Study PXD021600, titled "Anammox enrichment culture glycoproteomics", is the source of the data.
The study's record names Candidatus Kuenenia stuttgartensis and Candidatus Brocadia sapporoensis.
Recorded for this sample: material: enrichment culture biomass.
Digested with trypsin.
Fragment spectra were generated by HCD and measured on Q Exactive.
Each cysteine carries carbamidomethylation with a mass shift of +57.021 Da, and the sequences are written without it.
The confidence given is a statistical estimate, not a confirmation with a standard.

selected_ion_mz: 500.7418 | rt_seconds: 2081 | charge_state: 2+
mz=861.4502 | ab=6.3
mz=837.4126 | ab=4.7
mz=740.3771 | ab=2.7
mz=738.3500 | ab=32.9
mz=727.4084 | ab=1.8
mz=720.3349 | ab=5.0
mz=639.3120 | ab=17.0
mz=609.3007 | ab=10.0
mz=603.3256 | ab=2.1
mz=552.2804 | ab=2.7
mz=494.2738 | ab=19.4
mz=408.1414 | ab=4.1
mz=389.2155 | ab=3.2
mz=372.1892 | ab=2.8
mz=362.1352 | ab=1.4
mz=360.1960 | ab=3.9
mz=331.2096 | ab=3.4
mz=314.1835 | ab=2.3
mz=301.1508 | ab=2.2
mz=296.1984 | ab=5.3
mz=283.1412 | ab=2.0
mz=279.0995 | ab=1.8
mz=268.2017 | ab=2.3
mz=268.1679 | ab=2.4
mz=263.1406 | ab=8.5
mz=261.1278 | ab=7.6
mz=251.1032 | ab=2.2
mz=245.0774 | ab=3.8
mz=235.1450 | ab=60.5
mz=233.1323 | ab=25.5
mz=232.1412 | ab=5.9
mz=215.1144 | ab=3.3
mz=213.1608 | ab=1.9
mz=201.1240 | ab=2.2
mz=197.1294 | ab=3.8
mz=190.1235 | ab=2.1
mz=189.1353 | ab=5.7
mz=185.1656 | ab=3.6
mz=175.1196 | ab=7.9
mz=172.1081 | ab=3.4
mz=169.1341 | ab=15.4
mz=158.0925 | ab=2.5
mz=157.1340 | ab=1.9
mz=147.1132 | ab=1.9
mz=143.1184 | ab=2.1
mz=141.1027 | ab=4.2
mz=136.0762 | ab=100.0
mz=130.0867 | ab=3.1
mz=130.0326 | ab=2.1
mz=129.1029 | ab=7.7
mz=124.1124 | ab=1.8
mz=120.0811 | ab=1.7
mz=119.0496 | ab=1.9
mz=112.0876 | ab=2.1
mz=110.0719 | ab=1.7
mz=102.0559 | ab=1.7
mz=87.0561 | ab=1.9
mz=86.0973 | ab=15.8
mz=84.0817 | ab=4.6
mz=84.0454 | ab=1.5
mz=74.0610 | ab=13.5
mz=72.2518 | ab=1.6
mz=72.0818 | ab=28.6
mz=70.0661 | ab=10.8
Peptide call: YVEDYVGR
ID confidence: almost certain, 99%
Mods: none
Formula: C45H65N11O15
Mass error: +2.9 ppm
Explained intensity: 60%
Bonds covered: 7 of 7
From protein: Chaperone protein DnaK (hsp70, Q1Q6N6)
Protein positions: 328-335
Organism: Kuenenia stuttgartiensis
Observed mass: 999.469 Da
Residues the ladder does not order: none
Fragment matches: 175.1196 is y1, 232.1412 is y2, 331.2096 is y3, 494.2738 is y4, 609.3007 is y5, 738.3500 is y6, 837.4126 is y7, 263.1406 is b2, 158.0925 is y1-NH3, 215.1144 is y2-NH3, 314.1835 is y3-NH3, 720.3349 is y6-H2O, 235.1450 is a2, 245.0774 is internal-ED, 251.1032 is internal-DY-CO, 279.0995 is internal-DY, 408.1414 is internal-EDY, 72.0818 is Imm-V, 84.0454 is Imm-E-H2O, 102.0559 is Imm-E, 112.0876 is Imm-R-NH3, 136.0762 is Imm-Y